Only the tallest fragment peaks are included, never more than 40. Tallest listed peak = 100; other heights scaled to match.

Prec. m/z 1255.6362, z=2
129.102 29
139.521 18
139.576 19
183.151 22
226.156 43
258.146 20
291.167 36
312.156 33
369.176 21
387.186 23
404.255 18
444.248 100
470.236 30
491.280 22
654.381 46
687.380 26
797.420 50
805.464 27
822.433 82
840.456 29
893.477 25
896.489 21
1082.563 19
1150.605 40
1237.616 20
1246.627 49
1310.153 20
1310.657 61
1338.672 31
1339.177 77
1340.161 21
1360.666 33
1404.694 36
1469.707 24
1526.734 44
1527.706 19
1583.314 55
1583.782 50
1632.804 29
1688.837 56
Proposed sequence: RTPDVLDVWYDSGLAPYASIGSK, 90%
Molecular formula: C114H172N28O36 | Matched intensity: 39% | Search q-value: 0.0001 | Species: Methanococcus maripaludis | Precursor neutral mass: 2509.258 Da | Residues whose order the peaks leave open: R1-D4, V5-D7, Y10-D11, S12-L14, P16-A18, G21-K23
Ions assigned: 129.102 [y1-H2O], 258.146 [internal SGL], 291.167 [y3], 312.156 [internal PDV], 404.255 [y4], 470.236 [b4], 491.280 [y5], 797.420 [b7], 822.433 [y8], 893.477 [y9], 896.489 [b8], 1082.563 [b9], 1150.605 [y12], 1246.627 [p-H2O 2+], 1360.666 [b11], 1688.837 [b15]

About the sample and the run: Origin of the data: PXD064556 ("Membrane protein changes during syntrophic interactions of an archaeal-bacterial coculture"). Species listed for the study: Nitratidesulfovibrio vulgaris str. Hildenborough and Methanococcus maripaludis S2. Recorded for this sample: treatment: monoculture; material: whole cells; medium: CCMA medium, anaerobic, 37 °C; time: stationary phase. Proteins were subjected to digestion with trypsin. Acquired on Orbitrap Exploris 480 with HCD.